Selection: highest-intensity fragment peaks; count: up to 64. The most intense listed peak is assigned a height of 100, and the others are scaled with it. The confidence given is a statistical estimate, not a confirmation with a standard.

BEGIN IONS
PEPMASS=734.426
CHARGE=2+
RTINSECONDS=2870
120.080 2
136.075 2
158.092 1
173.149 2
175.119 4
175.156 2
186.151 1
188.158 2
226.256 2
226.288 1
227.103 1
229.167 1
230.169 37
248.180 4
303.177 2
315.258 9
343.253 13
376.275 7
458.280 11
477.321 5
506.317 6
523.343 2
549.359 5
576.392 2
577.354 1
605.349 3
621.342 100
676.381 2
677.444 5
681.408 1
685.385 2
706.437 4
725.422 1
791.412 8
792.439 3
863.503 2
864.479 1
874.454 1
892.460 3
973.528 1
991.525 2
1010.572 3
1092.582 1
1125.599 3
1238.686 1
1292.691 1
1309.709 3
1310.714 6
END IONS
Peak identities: Imm-F 120.080, whole tag 230.169, a1 315.258, b1 343.253, y1 376.275, b2 458.280, y2 477.321, y3 576.392, a3 577.354, b3 605.349, b4 676.381, y4 677.444, precursor-18^2+ 725.422, b5 791.412, y6 863.503, b6-18 874.454, b6 892.460, b7 991.525, y7 1010.572, b8 1092.582, y8 1125.599
Match: (tmt)-IDFADTVTK(tmt)
Confidence in the match: 0.99
Molecular formula: C61[13C]8H112N12[15N]2O20 | Monoisotopic mass: 1466.8386 Da | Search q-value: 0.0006 | Source protein: Unconventional myosin-Ie (MYO1E, Q12965) | Protein positions: 764-772 | Protein's organism: Homo sapiens | Order not fixed by the main ion series: none

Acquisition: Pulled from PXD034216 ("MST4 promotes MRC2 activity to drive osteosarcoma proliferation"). The sample is from Homo sapiens. Experimental condition: strain: SaOS-2; material: osteosarcoma cells; tmt mix: MST4 overexpression and empty vector control, three replicates each. Cleaved with trypsin. The fragmentation method was HCD, and the measurements were made on Orbitrap Fusion.